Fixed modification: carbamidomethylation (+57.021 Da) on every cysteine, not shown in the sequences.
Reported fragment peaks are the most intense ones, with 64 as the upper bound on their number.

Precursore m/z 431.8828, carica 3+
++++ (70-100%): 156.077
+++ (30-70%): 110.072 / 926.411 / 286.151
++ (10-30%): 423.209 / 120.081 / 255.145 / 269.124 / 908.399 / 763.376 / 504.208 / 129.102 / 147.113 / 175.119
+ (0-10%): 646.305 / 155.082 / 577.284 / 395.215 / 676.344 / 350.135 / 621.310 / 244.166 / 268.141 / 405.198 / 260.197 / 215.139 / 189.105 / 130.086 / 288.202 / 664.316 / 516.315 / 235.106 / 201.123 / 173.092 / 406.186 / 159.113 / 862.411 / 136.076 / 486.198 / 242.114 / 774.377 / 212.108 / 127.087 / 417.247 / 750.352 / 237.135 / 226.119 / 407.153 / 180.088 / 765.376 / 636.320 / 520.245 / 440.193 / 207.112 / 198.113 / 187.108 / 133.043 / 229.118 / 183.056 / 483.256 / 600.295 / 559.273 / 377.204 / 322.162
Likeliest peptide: ERHPGSFDIVH (confident, 99%)
Modified residues: none
Monoisotopic mass: 1292.6262 Da
Matched intensity: 74%
Measured neutral mass: 1292.627 Da
Specificity: one end was not made by the enzyme
Peak annotations:
imm(H)	110.072
imm(F)	120.081
PG-CO internal	127.087
PG internal	155.082
y1	156.077
DI-CO internal	201.123
SF-CO internal	207.112
b3 2+	212.108
DI internal	229.118
SF internal	235.106
y2-H2O	237.135
PGS internal	242.114
y2	255.145
b2-H2O	268.141
b2-NH3	269.124
b2	286.151
SFD internal	350.135
a3	395.215
b3-H2O	405.198
b3-NH3	406.186
GSFD internal	407.153
b3	423.209
y4	483.256
PGSFD internal	504.208
b5-H2O	559.273
b5	577.284
a6	636.320
b6-H2O	646.305
b6	664.316
y7	774.377
b8-H2O	908.399
b8	926.411

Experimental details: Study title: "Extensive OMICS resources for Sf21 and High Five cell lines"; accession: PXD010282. The study covers Spodoptera frugiperda and Trichoplusia ni. Recorded for this sample: strain: Sf21; material: cells; extract: tryptic peptides, high pH reversed-phase prefractionated; method: MaxQuant Andromeda peak list, HCD FTMS. Digestion protease: trypsin. Fragment peaks have been charge-reduced to 1+ wherever their charge could be determined.